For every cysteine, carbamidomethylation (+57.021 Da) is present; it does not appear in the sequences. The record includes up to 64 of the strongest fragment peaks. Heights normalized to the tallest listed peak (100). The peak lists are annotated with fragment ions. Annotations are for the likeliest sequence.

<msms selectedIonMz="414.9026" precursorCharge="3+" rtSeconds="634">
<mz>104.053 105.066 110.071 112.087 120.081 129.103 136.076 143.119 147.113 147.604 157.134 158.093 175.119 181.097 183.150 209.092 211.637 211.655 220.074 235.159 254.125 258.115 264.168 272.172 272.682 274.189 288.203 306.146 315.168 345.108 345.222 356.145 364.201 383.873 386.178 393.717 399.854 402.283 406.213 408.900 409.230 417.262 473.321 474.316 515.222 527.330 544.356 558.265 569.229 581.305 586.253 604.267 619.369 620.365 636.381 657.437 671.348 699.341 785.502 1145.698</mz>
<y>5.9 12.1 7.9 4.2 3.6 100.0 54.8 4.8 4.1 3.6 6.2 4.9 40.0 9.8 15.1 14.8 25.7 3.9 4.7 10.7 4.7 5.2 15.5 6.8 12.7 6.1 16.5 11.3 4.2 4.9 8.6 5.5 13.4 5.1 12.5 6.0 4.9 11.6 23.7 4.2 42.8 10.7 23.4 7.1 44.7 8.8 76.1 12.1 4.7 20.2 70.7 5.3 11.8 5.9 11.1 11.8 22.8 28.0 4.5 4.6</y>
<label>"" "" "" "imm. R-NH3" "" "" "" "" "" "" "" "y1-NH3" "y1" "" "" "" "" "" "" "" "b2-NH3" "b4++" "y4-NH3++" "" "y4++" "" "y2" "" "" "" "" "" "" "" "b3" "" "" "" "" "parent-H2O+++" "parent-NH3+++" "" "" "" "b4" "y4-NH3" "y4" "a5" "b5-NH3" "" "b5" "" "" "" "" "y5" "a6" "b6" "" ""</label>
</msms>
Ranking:
#1 NRDEAIKQLR (secure)
Molecular formula: C51H91N19O17
Mass error: +1.6 ppm
Bond coverage: 6 of 9
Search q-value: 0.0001
Source protein: Myosin-9 (MYH9, P35579)
Residues: 1632-1641
Observed mass: 1241.686 Da

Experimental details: Source species: Homo sapiens. Digestion enzyme: trypsin. Instrument: LTQ Orbitrap Elite (fragmentation by HCD).